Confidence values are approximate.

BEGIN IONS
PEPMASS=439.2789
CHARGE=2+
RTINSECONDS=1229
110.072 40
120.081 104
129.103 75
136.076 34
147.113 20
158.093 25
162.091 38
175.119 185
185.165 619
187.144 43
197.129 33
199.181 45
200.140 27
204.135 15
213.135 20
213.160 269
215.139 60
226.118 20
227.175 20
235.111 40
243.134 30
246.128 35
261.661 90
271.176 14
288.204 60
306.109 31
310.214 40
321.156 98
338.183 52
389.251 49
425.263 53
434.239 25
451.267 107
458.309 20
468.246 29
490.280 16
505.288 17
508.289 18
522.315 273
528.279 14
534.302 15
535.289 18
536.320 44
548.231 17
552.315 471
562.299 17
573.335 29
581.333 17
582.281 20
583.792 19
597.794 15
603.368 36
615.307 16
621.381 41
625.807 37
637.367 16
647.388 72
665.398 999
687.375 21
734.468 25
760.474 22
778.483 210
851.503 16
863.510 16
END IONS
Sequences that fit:
* VLLTIYR (confidence 99%)
Modified residues: none
Calculated monoisotopic mass: 876.5433 Da
Intensity explained: 68%
Bond coverage: 6 of 6
Protein: DNA gyrase subunit B (gyrB, Q9KVX3)
Position in protein: 130-136
Taxon: Vibrio cholerae
Labelled peaks: 136.076 -> immonium Y | 158.093 -> y1-NH3 | 175.119 -> y1 | 185.165 -> a2 | 187.144 -> internal LT-CO | 197.129 -> internal LT-H2O | 199.181 -> internal LL-CO | 213.160 -> b2 | 215.139 -> internal LT | 227.175 -> internal LL | 321.156 -> y2-NH3 | 338.183 -> y2 | 434.239 -> y3-NH3 | 451.267 -> y3 | 534.302 -> y4-H2O | 535.289 -> y4-NH3 | 552.315 -> y4 | 647.388 -> y5-H2O | 665.398 -> y5 | 760.474 -> y6-H2O | 778.483 -> y6
Likely interfering peptide: NPQLELVPHLR, charge 3, m/z 439.25; its peaks: 288.204 -> y2 | 425.263 -> y3 | 522.315 -> y4 | 621.381 -> y5 | 734.468 -> y6 | 863.510 -> y7

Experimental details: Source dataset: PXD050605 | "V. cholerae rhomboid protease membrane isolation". The biological source of the sample is Vibrio cholerae O1 biovar El Tor str. N16961. Sample details: strain: N16961; material: membrane fraction; fraction: gel band 10. Digestion of the proteins employed trypsin. Instrument: Orbitrap Fusion Lumos.